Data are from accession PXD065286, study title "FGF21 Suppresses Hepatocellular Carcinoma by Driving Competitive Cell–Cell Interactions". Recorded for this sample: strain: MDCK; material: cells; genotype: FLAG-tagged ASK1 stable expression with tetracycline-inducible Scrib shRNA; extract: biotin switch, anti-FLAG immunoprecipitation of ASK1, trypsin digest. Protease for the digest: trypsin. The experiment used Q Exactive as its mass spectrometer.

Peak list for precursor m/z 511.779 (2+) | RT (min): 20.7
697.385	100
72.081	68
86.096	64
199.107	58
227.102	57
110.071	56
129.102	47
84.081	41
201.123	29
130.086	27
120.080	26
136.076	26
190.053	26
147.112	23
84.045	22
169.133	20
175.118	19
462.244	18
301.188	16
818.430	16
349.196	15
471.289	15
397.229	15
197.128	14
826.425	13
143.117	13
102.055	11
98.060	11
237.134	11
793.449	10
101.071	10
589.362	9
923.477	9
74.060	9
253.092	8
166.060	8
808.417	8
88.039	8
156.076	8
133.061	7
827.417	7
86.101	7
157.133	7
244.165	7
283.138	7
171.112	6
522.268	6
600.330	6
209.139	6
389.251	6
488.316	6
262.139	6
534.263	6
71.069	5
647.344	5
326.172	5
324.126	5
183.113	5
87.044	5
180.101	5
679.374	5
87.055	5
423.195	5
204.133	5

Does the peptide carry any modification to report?
No reportable modification.

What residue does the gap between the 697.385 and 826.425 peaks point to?
Difference 129.040, in line with glutamate (E) (residue mass 129.043).

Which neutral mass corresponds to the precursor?
1021.543 Da, where the mass equals 2 times (m/z − 1.00728).

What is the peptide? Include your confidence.
VPEPEGLGPK
ID confidence: 99%

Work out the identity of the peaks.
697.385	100 y(7)
72.081	68 Imm-V
86.096	64 Imm-L/I
199.107	58 n/a
227.102	57 n/a
110.071	56 n/a
129.102	47 y(1)-H2O
84.081	41 Imm-K-NH3
201.123	29 n/a
130.086	27 y(1)-NH3
120.080	26 n/a
136.076	26 n/a
190.053	26 n/a
147.112	23 y(1)
84.045	22 Imm-E-H2O
169.133	20 a(2)
175.118	19 n/a
462.244	18 y(9)++
301.188	16 y(3)
818.430	16 n/a
349.196	15 y(7)++
471.289	15 y(5)
397.229	15 n/a
197.128	14 b(2)
826.425	13 y(8)
143.117	13 n/a
102.055	11 Imm-E
98.060	11 n/a
237.134	11 n/a
793.449	10 n/a
101.071	10 n/a
589.362	9 n/a
923.477	9 y(9)
74.060	9 n/a
253.092	8 n/a
166.060	8 n/a
808.417	8 y(8)-H2O
88.039	8 n/a
156.076	8 n/a
133.061	7 n/a
827.417	7 n/a
86.101	7 n/a
157.133	7 n/a
244.165	7 y(2)
283.138	7 n/a
171.112	6 n/a
522.268	6 n/a
600.330	6 y(6)
209.139	6 n/a
389.251	6 n/a
488.316	6 n/a
262.139	6 n/a
534.263	6 n/a
71.069	5 n/a
647.344	5 n/a
326.172	5 b(3)
324.126	5 n/a
183.113	5 n/a
87.044	5 n/a
180.101	5 n/a
679.374	5 y(7)-H2O
87.055	5 n/a
423.195	5 n/a
204.133	5 n/a

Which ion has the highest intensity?
The identity of the m/z 697.385 peak is y(7): the last 7 residues (PEGLGPK), charge 1+.